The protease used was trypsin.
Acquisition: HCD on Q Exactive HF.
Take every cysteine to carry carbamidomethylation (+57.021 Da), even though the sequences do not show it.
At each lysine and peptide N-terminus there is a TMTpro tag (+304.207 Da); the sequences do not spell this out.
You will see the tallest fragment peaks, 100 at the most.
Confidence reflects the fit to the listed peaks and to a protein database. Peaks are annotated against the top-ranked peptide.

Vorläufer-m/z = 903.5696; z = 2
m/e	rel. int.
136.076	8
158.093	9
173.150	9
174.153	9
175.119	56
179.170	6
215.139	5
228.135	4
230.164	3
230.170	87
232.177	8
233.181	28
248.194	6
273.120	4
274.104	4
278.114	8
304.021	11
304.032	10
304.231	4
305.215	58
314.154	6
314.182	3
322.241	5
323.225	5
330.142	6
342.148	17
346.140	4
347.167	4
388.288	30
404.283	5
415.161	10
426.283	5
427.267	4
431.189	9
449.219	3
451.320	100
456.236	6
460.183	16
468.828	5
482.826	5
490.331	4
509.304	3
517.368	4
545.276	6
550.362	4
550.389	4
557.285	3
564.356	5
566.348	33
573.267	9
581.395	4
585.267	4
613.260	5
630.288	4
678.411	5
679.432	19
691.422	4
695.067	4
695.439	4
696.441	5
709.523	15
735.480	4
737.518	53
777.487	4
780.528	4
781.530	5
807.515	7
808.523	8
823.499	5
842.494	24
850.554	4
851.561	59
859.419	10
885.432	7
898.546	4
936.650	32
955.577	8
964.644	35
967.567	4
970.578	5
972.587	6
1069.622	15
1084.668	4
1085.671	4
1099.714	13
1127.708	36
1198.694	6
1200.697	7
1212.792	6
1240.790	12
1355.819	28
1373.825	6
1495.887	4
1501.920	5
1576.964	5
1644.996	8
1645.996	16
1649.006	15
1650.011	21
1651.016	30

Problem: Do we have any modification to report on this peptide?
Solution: Modifications to report: none.

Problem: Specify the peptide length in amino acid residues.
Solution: Peptide length = 7 residues.

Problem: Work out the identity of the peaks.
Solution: imm(Y) = 136.076, whole tag = 305.215, y1 = 451.320, b4++ = 564.356, y2 = 566.348, b6++ = 678.411, y3 = 679.432, a1 = 709.523, b1 = 737.518, y4 = 842.494, b2 = 851.561, a3 = 936.650, y5 = 955.577, b3 = 964.644, y6 = 1069.622, a4 = 1099.714, b4 = 1127.708, a5 = 1212.792, b5 = 1240.790, b6 = 1355.819

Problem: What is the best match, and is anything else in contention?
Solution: KNIYIDK [0.99]

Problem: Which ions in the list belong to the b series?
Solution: b1, b2, b3, b4, b5 and b6.